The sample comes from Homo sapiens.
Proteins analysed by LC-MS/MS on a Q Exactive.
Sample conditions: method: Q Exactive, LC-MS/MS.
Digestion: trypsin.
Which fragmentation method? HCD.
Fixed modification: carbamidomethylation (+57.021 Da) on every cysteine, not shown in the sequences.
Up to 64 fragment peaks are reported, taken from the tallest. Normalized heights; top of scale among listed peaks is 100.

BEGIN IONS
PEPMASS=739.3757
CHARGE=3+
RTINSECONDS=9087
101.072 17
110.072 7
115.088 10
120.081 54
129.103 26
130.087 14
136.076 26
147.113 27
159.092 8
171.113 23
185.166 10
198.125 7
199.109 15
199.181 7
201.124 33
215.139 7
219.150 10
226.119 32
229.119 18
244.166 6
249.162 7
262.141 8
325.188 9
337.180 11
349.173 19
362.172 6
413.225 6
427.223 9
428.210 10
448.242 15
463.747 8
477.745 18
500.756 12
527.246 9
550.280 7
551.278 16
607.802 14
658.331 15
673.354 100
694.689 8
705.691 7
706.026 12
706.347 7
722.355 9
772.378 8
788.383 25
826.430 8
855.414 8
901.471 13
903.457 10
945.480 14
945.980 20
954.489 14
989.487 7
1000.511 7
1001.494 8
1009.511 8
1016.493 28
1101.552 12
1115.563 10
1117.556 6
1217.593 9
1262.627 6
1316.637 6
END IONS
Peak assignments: y1 (147.113), y2 (262.141), y3 (349.173), y4 (448.242), y6 (673.354), y6^2 (337.180), y7 (788.383), y8 (901.471), y9 (1016.493), y10 (1115.563), y11 (1262.627), y16^2 (945.480), y17^2 (1009.511), y18^3 (705.691), b2 (199.109), b7 (855.414), b7^2 (428.210), b8 (954.489), b8^2 (477.745), b9 (1101.552), b9^2 (551.278), b11^2 (658.331), b13^2 (772.378), y1-18 (129.103), y1-17 (130.087), a2 (171.113), int. PQ-28 (198.125), int. EV-28 (201.124), int. PQ (226.119), int. EV (229.119), int. PQV (325.188), int. FVD (362.172), int. PQVSD (527.246), Imm-Q (101.072), Imm-F (120.081), Imm-W (159.092), y18^3 isotope (706.026), y16^2 isotope (945.980)
Plausible peptides:
1) TPQGWREVFVDIDPQVSDK [almost certain, 99%]
Modified residues: none
Chemical formula: C99H150N26O32
Monoisotopic mass: 2215.0909 Da
Mass error: +6.5 ppm
Cleavages seen: 14 of 18
Protein match: Protein arginine methyltransferase NDUFAF7, mitochondrial (NDUFAF7, Q7L592)
Observed mass: 2215.105 Da
Residues whose order the peaks leave open: G4-E7, P14-Q15